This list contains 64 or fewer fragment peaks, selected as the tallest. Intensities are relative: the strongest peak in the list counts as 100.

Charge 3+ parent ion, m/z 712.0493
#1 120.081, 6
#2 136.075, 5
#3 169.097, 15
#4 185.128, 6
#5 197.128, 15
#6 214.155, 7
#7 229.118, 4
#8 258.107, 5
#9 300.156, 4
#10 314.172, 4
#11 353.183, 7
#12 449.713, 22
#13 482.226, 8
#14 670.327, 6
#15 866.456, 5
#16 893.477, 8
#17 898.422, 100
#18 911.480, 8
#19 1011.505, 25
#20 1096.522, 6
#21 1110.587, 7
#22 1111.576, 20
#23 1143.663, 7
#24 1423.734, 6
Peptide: QIQELVEAIVLPMTHQER
Assignment confidence: 90%
Formula: C93H156N26O29S
Precursor mass error: +0.4 ppm
Intensity explained: 72%
Cleavages seen: 5 of 17
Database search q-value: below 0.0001
Precursor neutral mass: 2133.126 Da
Residues the ladder does not order: Q1-V6, E7-A8, I9-V10, P12-M13, T14-R18
Labelled peaks: y7 at 898.42, y8 at 1011.51, y7++ at 449.71, b4-NH3 at 482.23, b8-H2O at 893.48, b8 at 911.48, a2 at 214.16, b3-NH3 at 353.18, internal AI at 185.13, y12 at 1423.73, y5 at 670.33, internal QE at 258.11, internal VEA at 300.16, internal EAI at 314.17, internal VE at 229.12

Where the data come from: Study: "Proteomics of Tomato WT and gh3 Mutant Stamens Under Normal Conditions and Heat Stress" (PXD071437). organism=Solanum lycopersicum. Conditions of this sample: strain: Micro-Tom; material: stamens from 10 mm floral buds. Digest: trypsin. The experiment used Q Exactive as its mass spectrometer.